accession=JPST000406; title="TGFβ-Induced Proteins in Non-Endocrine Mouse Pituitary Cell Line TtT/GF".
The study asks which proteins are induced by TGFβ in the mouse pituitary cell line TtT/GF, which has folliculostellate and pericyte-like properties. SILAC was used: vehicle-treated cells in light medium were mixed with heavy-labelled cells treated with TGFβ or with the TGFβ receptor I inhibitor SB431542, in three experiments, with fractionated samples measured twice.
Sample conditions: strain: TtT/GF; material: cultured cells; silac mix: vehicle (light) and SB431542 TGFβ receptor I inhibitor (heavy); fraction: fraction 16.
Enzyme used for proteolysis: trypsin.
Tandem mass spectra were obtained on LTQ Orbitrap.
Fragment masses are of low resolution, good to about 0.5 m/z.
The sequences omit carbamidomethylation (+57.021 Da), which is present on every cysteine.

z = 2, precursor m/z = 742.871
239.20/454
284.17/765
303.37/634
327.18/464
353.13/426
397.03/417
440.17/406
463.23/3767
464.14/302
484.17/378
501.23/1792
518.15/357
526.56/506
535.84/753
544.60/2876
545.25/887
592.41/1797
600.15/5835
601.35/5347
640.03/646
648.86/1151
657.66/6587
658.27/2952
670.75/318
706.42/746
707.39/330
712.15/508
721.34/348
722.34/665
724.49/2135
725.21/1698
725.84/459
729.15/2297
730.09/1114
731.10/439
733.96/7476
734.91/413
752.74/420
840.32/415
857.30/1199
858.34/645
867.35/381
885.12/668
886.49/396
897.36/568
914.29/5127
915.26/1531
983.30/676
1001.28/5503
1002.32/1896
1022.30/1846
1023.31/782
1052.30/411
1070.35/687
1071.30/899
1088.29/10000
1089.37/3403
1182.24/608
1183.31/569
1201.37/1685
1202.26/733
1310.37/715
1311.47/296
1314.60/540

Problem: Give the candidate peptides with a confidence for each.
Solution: AVLLSSGQEHCQR
Assignment confidence: almost certain, 99%

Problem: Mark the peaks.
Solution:
- b3, 284.17
- b4, 397.03
- y3, 463.23
- y3 13C, 464.14
- b5, 484.17
- y8^2, 501.23
- y9^2, 544.60
- y4, 600.15
- y11-H2O^2, 648.86
- y11^2, 657.66
- y5-NH3, 712.15
- y5, 729.15
- y5 13C, 730.09
- precursor-H2O^2, 733.96
- y6, 857.30
- y6 13C, 858.34
- b9-H2O, 867.35
- y7, 914.29
- y7 13C, 915.26
- y8-H2O, 983.30
- y8, 1001.28
- y8 13C, 1002.32
- b10, 1022.30
- b10 13C, 1023.31
- y9-H2O, 1070.35
- y9-NH3, 1071.30
- y9, 1088.29
- y9 13C, 1089.37
- y10, 1201.37
- y10 13C, 1202.26
- b12, 1310.37
- b12 13C, 1311.47
- y11, 1314.60

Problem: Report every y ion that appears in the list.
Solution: y3, y4, y5, y6, y7, y8, y9, y10 and y11.

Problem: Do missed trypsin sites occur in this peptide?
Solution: Zero missed sites.

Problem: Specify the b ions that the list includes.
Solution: b3, b4, b5, b10 and b12.

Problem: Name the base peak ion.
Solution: The peak at m/z 1088.29 comes from y9, that is, the last 9 residues (SSGQEHCQR), charge 1+.